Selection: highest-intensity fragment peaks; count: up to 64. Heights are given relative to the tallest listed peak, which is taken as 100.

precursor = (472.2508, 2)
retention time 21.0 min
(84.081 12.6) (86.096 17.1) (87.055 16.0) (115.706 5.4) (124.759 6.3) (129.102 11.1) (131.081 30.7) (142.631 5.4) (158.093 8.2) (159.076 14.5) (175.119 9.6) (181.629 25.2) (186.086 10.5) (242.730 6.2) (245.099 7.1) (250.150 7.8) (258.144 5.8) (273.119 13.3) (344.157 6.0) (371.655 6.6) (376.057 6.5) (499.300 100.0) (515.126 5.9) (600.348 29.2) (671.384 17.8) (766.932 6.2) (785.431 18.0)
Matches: {"SANATPGLGR": "secure, 99%"}
Modifications: none; Precursor error: -1.3 ppm; Share of listed intensity explained: 73%; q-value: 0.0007; Precursor neutral mass: 942.487 Da
Peak identities: y5 (499.300), a2 (131.081), y6 (600.348), y8 (785.431), y7 (671.384), imm. L/I (86.096), imm. N (87.055), b2 (159.076), b3 (273.119), internal AN (186.086), y1 (175.119), y1-NH3 (158.093), y5^2 (250.150), b4 (344.157)

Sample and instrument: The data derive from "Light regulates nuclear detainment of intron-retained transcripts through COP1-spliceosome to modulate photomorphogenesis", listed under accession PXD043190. organism=Arabidopsis thaliana. Digested with trypsin. Instrument = Orbitrap Fusion; fragmentation = HCD.